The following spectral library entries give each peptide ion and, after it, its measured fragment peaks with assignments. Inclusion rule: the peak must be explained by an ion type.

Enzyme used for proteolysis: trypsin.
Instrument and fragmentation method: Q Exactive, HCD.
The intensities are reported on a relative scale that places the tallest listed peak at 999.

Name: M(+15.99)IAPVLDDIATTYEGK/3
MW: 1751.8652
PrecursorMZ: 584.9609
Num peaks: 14
197.130 218 b2-CH4SO
204.135 300 y2
229.118 173 internal LD
231.061 176 internal DD
233.132 349 a2
261.128 262 b2
332.165 579 b3
344.148 297 internal LDD
496.243 285 y4
528.286 433 b5
540.266 817 internal PVLDD
597.288 497 y5
698.336 527 y6
769.384 999 y7
Match probability: 0.99